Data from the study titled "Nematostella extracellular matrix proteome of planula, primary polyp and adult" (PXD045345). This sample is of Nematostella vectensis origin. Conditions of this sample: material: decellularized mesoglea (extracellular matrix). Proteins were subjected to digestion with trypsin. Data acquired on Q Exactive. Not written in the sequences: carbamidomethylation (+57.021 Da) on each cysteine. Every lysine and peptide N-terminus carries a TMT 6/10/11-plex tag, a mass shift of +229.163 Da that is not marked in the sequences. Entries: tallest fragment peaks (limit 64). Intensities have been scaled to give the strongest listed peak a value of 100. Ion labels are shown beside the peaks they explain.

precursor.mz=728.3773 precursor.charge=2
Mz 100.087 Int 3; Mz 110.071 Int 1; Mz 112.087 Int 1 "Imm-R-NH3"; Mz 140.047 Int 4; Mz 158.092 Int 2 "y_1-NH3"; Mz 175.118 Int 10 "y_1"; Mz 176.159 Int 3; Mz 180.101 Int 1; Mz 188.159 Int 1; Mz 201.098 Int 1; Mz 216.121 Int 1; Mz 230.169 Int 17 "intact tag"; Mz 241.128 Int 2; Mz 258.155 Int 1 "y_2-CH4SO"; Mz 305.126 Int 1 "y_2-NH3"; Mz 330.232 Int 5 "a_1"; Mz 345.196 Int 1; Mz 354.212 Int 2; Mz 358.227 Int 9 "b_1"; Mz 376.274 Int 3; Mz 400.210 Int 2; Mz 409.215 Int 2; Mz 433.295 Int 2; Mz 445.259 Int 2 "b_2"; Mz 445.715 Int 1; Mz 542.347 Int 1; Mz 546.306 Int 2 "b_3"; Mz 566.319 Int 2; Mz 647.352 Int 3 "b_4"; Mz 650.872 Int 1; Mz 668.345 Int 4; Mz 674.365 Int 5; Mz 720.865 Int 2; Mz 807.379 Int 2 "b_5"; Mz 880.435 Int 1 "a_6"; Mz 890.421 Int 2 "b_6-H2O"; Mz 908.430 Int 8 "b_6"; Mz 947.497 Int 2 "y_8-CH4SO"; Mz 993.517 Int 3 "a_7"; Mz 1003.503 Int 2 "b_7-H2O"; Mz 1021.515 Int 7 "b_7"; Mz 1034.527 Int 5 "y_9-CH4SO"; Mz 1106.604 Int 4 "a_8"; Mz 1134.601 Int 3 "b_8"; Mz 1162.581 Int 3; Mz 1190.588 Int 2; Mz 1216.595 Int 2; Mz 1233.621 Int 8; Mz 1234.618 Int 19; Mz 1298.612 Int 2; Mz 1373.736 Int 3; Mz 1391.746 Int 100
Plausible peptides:
* QSTTCTIIM(ox)R [99%]
Monoisotopic mass: 1454.7424 Da; Precursor error: -1.6 ppm; Explained intensity: 34%; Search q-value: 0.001; Protein match: T-complex protein 1 subunit eta (NEMVEDRAFT_v1g238513, A7RIF0); Protein positions: 365-374; Taxon: Nematostella vectensis; Neutral mass: 1454.740 Da; Residues whose order the peaks leave open: none